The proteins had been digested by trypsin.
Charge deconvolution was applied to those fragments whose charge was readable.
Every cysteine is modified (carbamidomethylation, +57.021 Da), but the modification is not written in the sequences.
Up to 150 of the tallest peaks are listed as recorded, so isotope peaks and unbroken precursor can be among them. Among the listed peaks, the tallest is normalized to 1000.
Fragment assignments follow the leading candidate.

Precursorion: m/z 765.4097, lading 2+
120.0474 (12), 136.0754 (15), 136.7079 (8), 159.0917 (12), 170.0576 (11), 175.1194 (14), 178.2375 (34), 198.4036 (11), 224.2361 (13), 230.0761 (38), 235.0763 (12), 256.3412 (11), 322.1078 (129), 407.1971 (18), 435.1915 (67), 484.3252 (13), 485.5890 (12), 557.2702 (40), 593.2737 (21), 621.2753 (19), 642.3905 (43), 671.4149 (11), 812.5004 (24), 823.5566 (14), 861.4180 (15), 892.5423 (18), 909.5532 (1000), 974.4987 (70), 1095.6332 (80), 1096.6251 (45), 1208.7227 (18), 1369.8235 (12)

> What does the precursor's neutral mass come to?
1528.805 Da; that is (m/z − 1.00728) times 2.

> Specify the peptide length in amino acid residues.
Peptide length = 14 residues.

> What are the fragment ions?
175.1194 y1, 484.3252 y4, 642.3905 y6, 812.5004 y8, 909.5532 y9, 1095.6332 y10, 1208.7227 y11, 322.1078 b3, 435.1915 b4, 621.2753 b5, 557.2702 b5-CH4SO, 407.1971 a4, 593.2737 a5, 235.0763 int SM[+15.9949], 159.0917 immonium W

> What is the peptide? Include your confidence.
  SSM[+15.9949]LWPGLSAPVIR [99%]

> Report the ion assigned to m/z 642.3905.
The peak at m/z 642.3905 comes from y6, that is, the last 6 residues (SAPVIR), charge 1+.

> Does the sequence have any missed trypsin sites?
No missed sites.

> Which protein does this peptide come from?
Small ribosomal subunit protein uS5m (LOC113504935, A0A7E5WRI9, Trichoplusia ni), residues 91 to 104; the same sequence is also encoded elsewhere (other genes: 1).